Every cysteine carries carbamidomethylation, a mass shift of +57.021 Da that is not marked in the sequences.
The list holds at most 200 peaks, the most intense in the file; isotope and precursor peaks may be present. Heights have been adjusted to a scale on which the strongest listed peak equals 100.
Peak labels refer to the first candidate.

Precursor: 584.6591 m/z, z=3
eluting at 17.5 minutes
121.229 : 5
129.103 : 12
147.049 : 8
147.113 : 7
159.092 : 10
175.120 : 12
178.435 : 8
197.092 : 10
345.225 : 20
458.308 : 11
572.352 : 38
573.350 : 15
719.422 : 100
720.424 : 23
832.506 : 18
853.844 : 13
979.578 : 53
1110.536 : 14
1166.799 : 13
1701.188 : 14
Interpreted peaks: 175.12 = y1; 345.23 = y3; 458.31 = y4; 572.35 = y5; 719.42 = y6; 832.51 = y7; 979.58 = y8; 197.09 = b2-17; 573.35 = y5 M+1; 720.42 = y6 M+1
Top candidate: VNVANFQFLFNLGLR
Probability correct: 0.99
Mods: none | Formula: C83H126N22O20 | Intensity explained: 74% | Bond coverage: 7 of 14 | From protein: Outer membrane protein (F7218_00625, A0A7K1NYC0) | Species: Helicobacter pylori | Residues the ladder does not order: V1-Q7, G13-L14

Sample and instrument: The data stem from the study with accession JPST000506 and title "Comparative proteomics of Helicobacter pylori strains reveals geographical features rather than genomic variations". Conditions of this sample: organism: Helicobacter pylori. The proteins had been digested by trypsin.